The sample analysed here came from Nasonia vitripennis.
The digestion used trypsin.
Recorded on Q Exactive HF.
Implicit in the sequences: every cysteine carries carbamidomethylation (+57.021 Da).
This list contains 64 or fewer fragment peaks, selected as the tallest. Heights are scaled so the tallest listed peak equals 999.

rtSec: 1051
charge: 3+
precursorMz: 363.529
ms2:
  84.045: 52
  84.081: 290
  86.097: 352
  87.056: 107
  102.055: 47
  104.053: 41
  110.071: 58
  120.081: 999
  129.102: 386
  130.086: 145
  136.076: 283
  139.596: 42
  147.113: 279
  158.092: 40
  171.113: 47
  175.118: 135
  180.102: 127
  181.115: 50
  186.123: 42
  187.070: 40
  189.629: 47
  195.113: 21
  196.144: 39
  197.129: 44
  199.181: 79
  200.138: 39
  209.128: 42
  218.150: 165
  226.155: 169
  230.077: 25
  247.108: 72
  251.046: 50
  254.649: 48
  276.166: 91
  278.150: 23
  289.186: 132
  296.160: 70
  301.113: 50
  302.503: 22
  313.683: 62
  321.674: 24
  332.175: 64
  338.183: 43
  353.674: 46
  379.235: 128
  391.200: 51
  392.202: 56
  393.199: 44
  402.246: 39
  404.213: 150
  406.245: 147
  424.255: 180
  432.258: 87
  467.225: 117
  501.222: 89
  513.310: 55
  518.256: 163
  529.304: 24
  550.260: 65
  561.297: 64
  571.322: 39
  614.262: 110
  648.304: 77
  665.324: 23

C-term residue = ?
K, lysine.

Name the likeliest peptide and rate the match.
KPPTFNDAAK, 0.99

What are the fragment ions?
immonium K-NH3 = 84.081; immonium N = 87.056; immonium F = 120.081; y_1-H2O = 129.102; y_1-NH3 = 130.086; y_1 = 147.113; DA internal = 187.070; PP internal = 195.113; y_2-H2O = 200.138; b_2-NH3 = 209.128; y_2 = 218.150; b_2 = 226.155; ND internal = 230.077; PPT-H2O internal = 278.150; y_3 = 289.186; PPT internal = 296.160; NDA internal = 301.113; y_4 = 404.213; b_4-H2O = 406.245; b_4 = 424.255; y_5 = 518.256; b_5 = 571.322; y_6 = 665.324

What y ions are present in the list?
y1, y2, y3, y4, y5 and y6.